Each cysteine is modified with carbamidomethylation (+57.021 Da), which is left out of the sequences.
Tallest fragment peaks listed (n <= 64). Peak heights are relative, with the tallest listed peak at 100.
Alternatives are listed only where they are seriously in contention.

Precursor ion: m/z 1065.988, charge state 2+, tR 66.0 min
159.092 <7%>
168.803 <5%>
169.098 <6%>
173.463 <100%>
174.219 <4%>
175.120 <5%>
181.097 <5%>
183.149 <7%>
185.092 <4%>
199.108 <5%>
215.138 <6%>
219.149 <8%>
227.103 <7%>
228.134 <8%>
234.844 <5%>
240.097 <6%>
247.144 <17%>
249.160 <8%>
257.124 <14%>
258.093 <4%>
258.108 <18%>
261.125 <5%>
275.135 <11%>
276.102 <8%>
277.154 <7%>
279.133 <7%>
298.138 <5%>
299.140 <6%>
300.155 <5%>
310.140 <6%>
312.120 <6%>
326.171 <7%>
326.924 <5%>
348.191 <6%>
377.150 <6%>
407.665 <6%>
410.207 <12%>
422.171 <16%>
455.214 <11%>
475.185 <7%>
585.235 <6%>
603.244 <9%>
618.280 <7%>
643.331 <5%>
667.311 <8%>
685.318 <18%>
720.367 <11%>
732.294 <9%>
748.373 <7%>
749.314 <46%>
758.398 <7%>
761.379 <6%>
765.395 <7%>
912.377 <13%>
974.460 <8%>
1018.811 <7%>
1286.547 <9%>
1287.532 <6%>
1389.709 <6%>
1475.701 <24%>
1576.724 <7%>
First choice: VFYLAGNPDIEYPETM(+15.99)QQ, strong, 90%
Calculated monoisotopic mass: 2129.9616 Da | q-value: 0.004 | Neutral mass: 2129.961 Da | Cleavage: one end was not made by the enzyme | Order not fixed by the main ion series: V1-F2, L4-N7, P8-E11, P13-T15
Identified fragments: a2 at 219.15, b2 at 247.14, y2-H2O at 257.12, y2-NH3 at 258.11, y2 at 275.14, internal PDI at 326.17, internal YLA at 348.19, internal TM(+15.99)Q at 377.15, b3 at 410.21, y3 at 422.17, internal PDIE at 455.21, internal PETM(+15.99) at 475.19, internal PETM(+15.99)Q at 603.24, internal PDIEY at 618.28, y6-CH4SO at 685.32, y6-NH3 at 732.29, b7-NH3 at 748.37, y6 at 749.31, b7 at 765.40, y7 at 912.38

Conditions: The sample: organism: mouse gut microbiome with Escherichia coli spike-in; material: feces peptides spiked with E. coli peptides; treatment: 13C-labeled E. coli peptide spike-in; dose: 2 atom% 13C. The digesting enzyme was trypsin. MS instrument: Orbitrap Fusion | fragmentation: HCD.